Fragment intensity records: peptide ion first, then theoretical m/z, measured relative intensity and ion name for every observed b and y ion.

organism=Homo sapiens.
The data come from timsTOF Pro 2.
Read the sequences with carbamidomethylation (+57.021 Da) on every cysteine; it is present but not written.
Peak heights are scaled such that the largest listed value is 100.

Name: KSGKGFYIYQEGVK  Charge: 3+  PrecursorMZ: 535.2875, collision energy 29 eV
(723.367 100) (y6)
(768.404 87) (b7)
(560.304 58) (y5)
(418.729 41) (y7^2)
(605.341 40) (b6)
(500.261 34) (y8^2)
(836.451 30) (y7)
(401.251 27) (b4)
(738.380 27) (y13^2)
(432.245 23) (y4)
(881.488 23) (b8)
(999.515 23) (y8)
(458.272 20) (b5)
(586.809 20) (b10^2)
(1146.583 5) (y9)

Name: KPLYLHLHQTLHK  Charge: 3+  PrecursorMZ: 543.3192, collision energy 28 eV
(750.428 100) (y12^2)
(498.303 76) (y4)
(645.359 50) (y10^2)
(672.893 49) (b11^2)
(626.362 48) (y5)
(1013.564 44) (y8)
(433.268 41) (b7^2)
(763.421 41) (y6)
(701.901 38) (y11^2)
(376.726 37) (b6^2)
(563.828 32) (y9^2)
(616.351 29) (b10^2)
(741.422 26) (b12^2)
(752.445 25) (b6)
(865.529 23) (b7)
(1002.588 22) (b8)
(876.505 14) (y7)
(615.386 11) (b5)
(1126.648 4) (y9)

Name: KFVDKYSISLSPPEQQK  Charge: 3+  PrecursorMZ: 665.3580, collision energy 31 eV
(534.790 100) (b9^2)
(813.410 95) (y7)
(634.848 88) (b11^2)
(868.456 75) (b7)
(1268.688 74) (b11)
(629.325 73) (y5)
(726.378 61) (y6)
(981.540 61) (b8)
(1068.572 53) (b9)
(532.273 49) (y4)
(926.494 47) (y8)